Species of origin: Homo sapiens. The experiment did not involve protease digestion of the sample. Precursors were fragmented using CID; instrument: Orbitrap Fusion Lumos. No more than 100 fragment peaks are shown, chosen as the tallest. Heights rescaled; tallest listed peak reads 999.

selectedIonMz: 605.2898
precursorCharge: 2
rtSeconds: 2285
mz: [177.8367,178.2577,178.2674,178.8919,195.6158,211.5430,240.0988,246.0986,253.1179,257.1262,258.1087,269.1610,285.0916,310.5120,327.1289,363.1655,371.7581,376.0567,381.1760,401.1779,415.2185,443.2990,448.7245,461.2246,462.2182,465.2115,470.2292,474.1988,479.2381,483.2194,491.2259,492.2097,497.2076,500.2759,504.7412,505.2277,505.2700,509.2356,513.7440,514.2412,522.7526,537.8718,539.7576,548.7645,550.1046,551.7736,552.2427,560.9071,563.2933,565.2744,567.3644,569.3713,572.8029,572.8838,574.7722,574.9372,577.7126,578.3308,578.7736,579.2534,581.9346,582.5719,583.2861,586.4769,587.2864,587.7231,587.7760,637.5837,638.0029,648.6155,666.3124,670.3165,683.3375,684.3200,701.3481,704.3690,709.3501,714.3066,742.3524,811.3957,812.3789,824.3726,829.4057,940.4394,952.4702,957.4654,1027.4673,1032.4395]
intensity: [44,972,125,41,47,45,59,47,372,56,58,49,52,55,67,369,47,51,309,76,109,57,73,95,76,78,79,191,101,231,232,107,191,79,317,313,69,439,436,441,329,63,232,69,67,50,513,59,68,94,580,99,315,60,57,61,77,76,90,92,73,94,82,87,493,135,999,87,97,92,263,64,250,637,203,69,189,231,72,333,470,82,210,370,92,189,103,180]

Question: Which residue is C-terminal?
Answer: F = phenylalanine.

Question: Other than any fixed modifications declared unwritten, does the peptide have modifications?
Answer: No reportable modification.

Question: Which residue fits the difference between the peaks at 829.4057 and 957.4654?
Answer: The spacing comes out at 128.0597. That corresponds to glutamine (Q), residue mass 128.0586.

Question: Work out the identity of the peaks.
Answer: b2-H2O = 240.0988 | y2 = 253.1179 | internal QQ = 257.1262 | b2 = 258.1087 | y3-H2O = 363.1655 | y3 = 381.1760 | b8-H2O++ = 470.2292 | b8++ = 479.2381 | b4-H2O = 483.2194 | y4-H2O = 491.2259 | y4-NH3 = 492.2097 | y4 = 509.2356 | b9-H2O++ = 513.7440 | b9-NH3++ = 514.2412 | b9++ = 522.7526 | b6-H2O = 683.3375 | b6-NH3 = 684.3200 | b6 = 701.3481 | y6 = 709.3501 | b7-H2O = 811.3957 | b7-NH3 = 812.3789 | y7 = 824.3726 | b7 = 829.4057 | b8-NH3 = 940.4394 | y8 = 952.4702 | b8 = 957.4654 | b9-NH3 = 1027.4673

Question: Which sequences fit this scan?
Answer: {"QEKDSIQQSF": "99%"}

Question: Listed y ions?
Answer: y2, y3, y4, y6, y7 and y8.

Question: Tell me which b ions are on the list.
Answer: b2, b6, b7, b8 and b9.

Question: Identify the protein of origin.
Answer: Serologically defined colon cancer antigen 8 (SDCCAG8, Q86SQ7), residues 540 to 549.

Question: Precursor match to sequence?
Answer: Theoretical m/z = 605.2909, thus error = -1.9 ppm.